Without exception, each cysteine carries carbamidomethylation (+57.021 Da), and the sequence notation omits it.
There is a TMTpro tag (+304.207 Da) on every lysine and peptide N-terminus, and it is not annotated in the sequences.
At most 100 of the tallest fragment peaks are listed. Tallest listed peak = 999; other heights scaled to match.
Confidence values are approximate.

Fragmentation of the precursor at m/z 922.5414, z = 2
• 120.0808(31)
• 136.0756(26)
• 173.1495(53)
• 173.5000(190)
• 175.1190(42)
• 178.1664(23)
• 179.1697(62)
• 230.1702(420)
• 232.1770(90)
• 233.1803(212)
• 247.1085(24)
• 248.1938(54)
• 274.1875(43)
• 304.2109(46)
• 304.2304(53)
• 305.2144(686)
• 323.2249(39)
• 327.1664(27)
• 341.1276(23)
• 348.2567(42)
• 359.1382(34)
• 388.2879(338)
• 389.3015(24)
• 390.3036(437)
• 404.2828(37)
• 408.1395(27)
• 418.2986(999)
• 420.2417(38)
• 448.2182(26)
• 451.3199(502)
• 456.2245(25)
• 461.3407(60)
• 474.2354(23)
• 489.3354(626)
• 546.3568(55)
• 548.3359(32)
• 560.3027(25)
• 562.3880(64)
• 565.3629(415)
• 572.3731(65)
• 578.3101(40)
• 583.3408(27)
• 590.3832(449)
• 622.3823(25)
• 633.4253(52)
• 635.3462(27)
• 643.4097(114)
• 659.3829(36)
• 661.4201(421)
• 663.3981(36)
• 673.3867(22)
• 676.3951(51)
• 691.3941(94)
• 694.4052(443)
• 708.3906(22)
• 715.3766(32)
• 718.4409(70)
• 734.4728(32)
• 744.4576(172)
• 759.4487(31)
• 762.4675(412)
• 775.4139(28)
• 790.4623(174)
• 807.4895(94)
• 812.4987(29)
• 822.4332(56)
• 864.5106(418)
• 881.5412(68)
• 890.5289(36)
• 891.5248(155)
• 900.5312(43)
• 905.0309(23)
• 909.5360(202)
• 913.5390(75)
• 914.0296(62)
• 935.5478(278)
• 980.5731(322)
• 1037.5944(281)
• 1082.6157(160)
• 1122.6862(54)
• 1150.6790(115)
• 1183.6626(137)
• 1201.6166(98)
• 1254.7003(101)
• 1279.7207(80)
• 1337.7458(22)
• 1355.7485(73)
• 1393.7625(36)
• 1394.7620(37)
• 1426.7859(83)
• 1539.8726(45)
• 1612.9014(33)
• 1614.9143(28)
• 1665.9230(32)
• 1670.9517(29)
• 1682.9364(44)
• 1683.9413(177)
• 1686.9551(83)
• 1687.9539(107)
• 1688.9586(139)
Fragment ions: y_1+ +K (451.3199), y_2+ +N (565.3629), y_3+ +E (694.4052), y_4+ +I (807.4895), y_5+ +G (864.5106), y_6+ +A (935.5478), y_7+ +F (1082.6157), y_8+ +T (1183.6626), y_9+ +A (1254.7003), y_10+ +T (1355.7485), y_11+ +A (1426.7859), b_1+ +L (418.2986), b_2+ +A (489.3354), b_3+ +T (590.3832), b_4+ +A (661.4201), b_5+ +T (762.4675), b_6+ +F (909.5360), b_7+ +A (980.5731), b_8+ +G (1037.5944), b_9+ +I (1150.6790), b_10+ +E (1279.7207), b_11+ +N (1393.7625), y_2-NH3+ (548.3359), y_3-H2O+ (676.3951), y_4-NH3+ (790.4623), y_10-H2O+ (1337.7458), b_3-H2O+ (572.3731), b_4-H2O+ (643.4097), b_5-H2O+ (744.4576), b_6-H2O+ (891.5248), a_1+ (390.3036), a_2+ (461.3407), a_3+ (562.3880), a_4+ (633.4253), a_5+ (734.4728), a_6+ (881.5412), a_9+ (1122.6862), prec-H2O++ (913.5390), prec-NH3++ (914.0296), imm. F (120.0808), whole tag (305.2144), b_11+ M+1 (1394.7620)
Possible identities:
1) LATATFAGIENK, 99%
Elemental formula: C71[13C]14H140N16[15N]4O24 | Explained intensity: 72% | Backbone bonds with an ion: 11 of 11 | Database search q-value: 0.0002 | Protein match: Electrogenic aspartate/glutamate antiporter SLC25A12, mitochondrial (Slc25a12, F1LX07) | Residues: 640-651 | Organism: Rattus norvegicus | Precursor neutral mass: 1843.068 Da | Stretches of unproven order: none

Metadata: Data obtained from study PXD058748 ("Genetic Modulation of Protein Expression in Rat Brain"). Sample species: Rattus norvegicus. Sample details: material: whole brain. Enzymatic digestion was performed using trypsin. These are HCD spectra acquired on Orbitrap Fusion.